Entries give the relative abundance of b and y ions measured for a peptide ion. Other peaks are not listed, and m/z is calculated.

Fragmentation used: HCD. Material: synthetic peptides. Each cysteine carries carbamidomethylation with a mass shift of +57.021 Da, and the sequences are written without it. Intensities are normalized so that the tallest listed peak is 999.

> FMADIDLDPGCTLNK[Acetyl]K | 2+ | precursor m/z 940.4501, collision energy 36
147.113 : 20 "y1" | 279.116 : 450 "b2" | 317.218 : 220 "y2" | 350.153 : 90 "b3" | 431.261 : 250 "y3" | 465.180 : 250 "b4" | 480.253 : 50 "y8++" | 544.345 : 130 "y4" |
578.264 : 10 "b5" | 645.393 : 120 "y5" | 693.291 : 20 "b6" | 805.424 : 70 "y6" | 862.445 : 90 "y7" | 959.498 : 999 "y8" | 1074.525 : 100 "y9" | 1187.609 : 30 "y10" |
1302.636 : 50 "y11"

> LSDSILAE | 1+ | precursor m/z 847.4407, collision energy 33
148.060 : 81 "y1" | 201.123 : 387 "b2" | 219.098 : 129 "y2" | 316.150 : 451 "b3" | 332.182 : 48 "y3" | 403.182 : 999 "b4" | 516.266 : 435 "b5" | 629.350 : 81 "b6" |
700.388 : 32 "b7"

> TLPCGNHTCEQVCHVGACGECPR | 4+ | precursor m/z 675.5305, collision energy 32
175.119 : 70 "y1" | 215.139 : 310 "b2" | 272.172 : 160 "y2" | 389.652 : 20 "y6++" | 425.171 : 20 "y7++" | 432.202 : 80 "y3" | 503.216 : 60 "y9++" | 561.245 : 30 "y4" |
571.745 : 120 "y10++" | 618.266 : 220 "y5" | 640.592 : 20 "y16+++" | 651.760 : 90 "y11++" | 686.278 : 50 "y17+++" | 701.295 : 60 "y12++" | 743.300 : 120 "y19+++" | 765.324 : 50 "y13++" |
778.297 : 160 "y6" | 796.643 : 240 "y20+++" | 828.994 : 999 "y21+++" | 849.334 : 110 "y7" | 906.356 : 929 "y8" | 909.861 : 120 "y15++" | 960.384 : 100 "y16++" | 1005.424 : 260 "y9" |
1028.914 : 50 "y17++" | 1085.935 : 20 "y18++" | 1114.446 : 50 "y19++" | 1142.483 : 80 "y10" | 1194.461 : 10 "y20++" | 1302.514 : 70 "y11" | 1401.582 : 10 "y12"

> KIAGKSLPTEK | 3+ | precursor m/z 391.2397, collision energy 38
147.113 : 387 "y1" | 237.632 : 163 "y4++" | 242.186 : 41 "b2" | 276.155 : 347 "y2" | 313.223 : 41 "b3" | 370.245 : 102 "b4" | 377.203 : 489 "y3" | 465.766 : 20 "y9++" |
474.256 : 999 "y4" | 498.340 : 82 "b5" | 587.340 : 82 "y5" | 674.372 : 163 "y6" | 859.488 : 41 "y8"

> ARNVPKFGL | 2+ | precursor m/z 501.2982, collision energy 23
132.102 : 40 "y1" | 189.123 : 100 "y2" | 228.146 : 40 "b2" | 269.658 : 40 "b5++" | 333.706 : 130 "b6++" | 336.192 : 380 "y3" | 342.188 : 30 "b3" | 407.240 : 999 "b7++" |
435.751 : 390 "b8++" | 441.257 : 500 "b4" | 464.287 : 40 "y4" | 538.310 : 30 "b5" | 561.340 : 250 "y5" | 660.408 : 20 "y6" | 666.405 : 500 "b6" | 774.451 : 20 "y7" |
813.473 : 40 "b7"

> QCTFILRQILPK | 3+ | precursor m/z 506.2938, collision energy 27
147.113 : 70 "y1" | 244.166 : 549 "y2" | 289.096 : 50 "b2" | 357.250 : 70 "y3" | 377.750 : 110 "y6++" | 434.292 : 410 "y7++" | 460.245 : 20 "b7++" | 490.834 : 669 "y8++" |
524.274 : 40 "b8++" | 564.369 : 559 "y9++" | 580.816 : 50 "b9++" | 598.392 : 30 "y5" | 614.892 : 999 "y10++" | 637.358 : 30 "b10++" | 685.884 : 50 "b11++" | 694.908 : 170 "y11++"

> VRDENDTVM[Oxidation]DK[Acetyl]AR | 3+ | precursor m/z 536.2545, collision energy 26
175.119 : 70 "y1" | 246.156 : 90 "y2" | 256.177 : 30 "b2" | 266.148 : 10 "y4++" | 339.666 : 170 "y5++" | 365.162 : 70 "b6++" | 371.204 : 10 "b3" | 389.200 : 130 "y6++" |
415.686 : 220 "b7++" | 416.262 : 140 "y3" | 439.724 : 20 "y7++" | 465.220 : 20 "b8++" | 500.246 : 50 "b4" | 531.289 : 410 "y4" | 538.737 : 10 "b9++" | 678.324 : 999 "y5" |
729.316 : 270 "b6" | 777.392 : 170 "y6" | 830.364 : 420 "b7" | 878.440 : 20 "y7" | 929.432 : 110 "b8" | 1076.468 : 10 "b9"

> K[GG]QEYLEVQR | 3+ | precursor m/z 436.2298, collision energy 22
175.119 : 90 "y1" | 201.627 : 70 "y3++" | 250.627 : 20 "b3++" | 266.148 : 30 "y4++" | 303.178 : 230 "y2" | 322.690 : 80 "y5++" | 332.158 : 50 "b4++" | 371.204 : 60 "b2" |
388.701 : 60 "b5++" | 402.246 : 659 "y3" | 404.222 : 20 "y6++" | 453.222 : 50 "b6++" | 500.246 : 200 "b3" | 531.289 : 999 "y4" | 644.373 : 210 "y5" | 663.310 : 699 "b4" |
776.394 : 200 "b5" | 807.436 : 30 "y6" | 905.436 : 90 "b6" | 936.479 : 10 "y7"

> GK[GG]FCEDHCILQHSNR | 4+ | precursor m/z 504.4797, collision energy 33
175.119 : 190 "y1" | 257.130 : 150 "y4++" | 289.162 : 60 "y2" | 300.167 : 100 "b2" | 376.194 : 470 "y3" | 377.701 : 50 "y6++" | 388.861 : 90 "y9+++" | 434.243 : 50 "y7++" |
447.235 : 110 "b3" | 513.253 : 539 "y4" | 514.259 : 310 "y8++" | 523.561 : 320 "y12+++" | 572.584 : 999 "y13+++" | 582.788 : 260 "y9++" | 631.258 : 70 "b9++" | 640.302 : 210 "y10++" |
641.311 : 440 "y5" | 704.823 : 320 "y11++" | 754.395 : 220 "y6" | 784.838 : 370 "y12++" | 858.372 : 150 "y13++" | 867.480 : 70 "y7" | 1027.510 : 60 "y8"

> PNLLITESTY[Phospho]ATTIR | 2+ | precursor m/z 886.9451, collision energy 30
175.119 : 110 "y1" | 212.103 : 500 "b2" | 325.187 : 839 "b3" | 389.251 : 40 "y3" | 438.271 : 480 "b4" | 551.355 : 100 "b5" | 561.336 : 30 "y5" | 804.365 : 50 "y6" |
905.413 : 100 "y7" | 992.445 : 340 "y8" | 1121.487 : 200 "y9" | 1222.535 : 999 "y10" | 1335.619 : 500 "y11" | 1448.703 : 160 "y12" | 1561.787 : 120 "y13"

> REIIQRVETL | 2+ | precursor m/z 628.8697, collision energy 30
132.102 : 110 "y1" | 233.150 : 340 "y2" | 286.151 : 110 "b2" | 398.743 : 320 "b6++" | 399.235 : 250 "b3" | 448.277 : 110 "b7++" | 486.298 : 240 "y8++" | 512.319 : 270 "b4" |
512.799 : 999 "b8++" | 563.322 : 200 "b9++" | 617.362 : 90 "y5" | 640.378 : 230 "b5" | 745.420 : 100 "y6" | 858.504 : 150 "y7" | 971.588 : 380 "y8" | 1100.631 : 310 "y9"